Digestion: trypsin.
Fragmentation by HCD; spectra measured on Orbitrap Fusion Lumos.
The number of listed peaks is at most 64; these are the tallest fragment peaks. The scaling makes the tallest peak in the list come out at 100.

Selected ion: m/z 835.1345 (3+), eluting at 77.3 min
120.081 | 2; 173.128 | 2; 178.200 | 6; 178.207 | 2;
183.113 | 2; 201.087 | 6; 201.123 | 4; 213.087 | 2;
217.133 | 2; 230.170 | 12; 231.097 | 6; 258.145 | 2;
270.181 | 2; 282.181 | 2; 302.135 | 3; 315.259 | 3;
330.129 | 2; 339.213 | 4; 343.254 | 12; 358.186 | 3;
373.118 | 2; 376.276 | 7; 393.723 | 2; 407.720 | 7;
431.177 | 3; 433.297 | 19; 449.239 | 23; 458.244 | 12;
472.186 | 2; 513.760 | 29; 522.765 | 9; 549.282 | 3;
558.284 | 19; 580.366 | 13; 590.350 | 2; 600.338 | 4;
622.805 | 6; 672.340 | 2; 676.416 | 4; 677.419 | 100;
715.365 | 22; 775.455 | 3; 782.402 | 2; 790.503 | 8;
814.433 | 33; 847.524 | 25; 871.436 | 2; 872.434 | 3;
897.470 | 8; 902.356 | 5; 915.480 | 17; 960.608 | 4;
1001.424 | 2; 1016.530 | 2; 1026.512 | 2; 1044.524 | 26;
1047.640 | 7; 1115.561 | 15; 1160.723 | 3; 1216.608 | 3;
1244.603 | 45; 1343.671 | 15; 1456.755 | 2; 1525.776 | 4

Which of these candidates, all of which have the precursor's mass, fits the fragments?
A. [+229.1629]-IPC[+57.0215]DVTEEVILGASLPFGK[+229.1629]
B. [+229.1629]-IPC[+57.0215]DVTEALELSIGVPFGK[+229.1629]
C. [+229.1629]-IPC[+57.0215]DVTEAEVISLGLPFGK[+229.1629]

[+229.1629]-IPC[+57.0215]DVTEAEVISLGLPFGK[+229.1629], choice C. The b and y ion matches total 12 for A, 12 for B and 20 for C.

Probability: 99%
Annotated peaks: Imm-F 120.081 | internal VT-CO 173.128 | internal VT-H2O 183.113 | internal EA 201.087 | internal VT 201.123 | internal TE-H2O 213.087 | whole tag 230.170 | internal TE 231.097 | internal SLG 258.145 | internal TEA 302.135 | a1 315.259 | internal EAE 330.129 | y4++ 339.213 | b1 343.254 | internal PC[+57.0215]D 373.118 | y1 376.276 | internal TEAE 431.177 | y2 433.297 | internal PC[+57.0215]DV 472.186 | y3 580.366 | b3 600.338 | y4 677.419 | b4 715.365 | y5 790.503 | b5 814.433 | y6 847.524 | b6-H2O 897.470 | b6 915.480 | y7 960.608 | a7 1016.530 | b7-H2O 1026.512 | b7 1044.524 | y8 1047.640 | b8 1115.561 | y9 1160.723 | a9 1216.608 | b9 1244.603 | b10 1343.671 | b11 1456.755 | b12-H2O 1525.776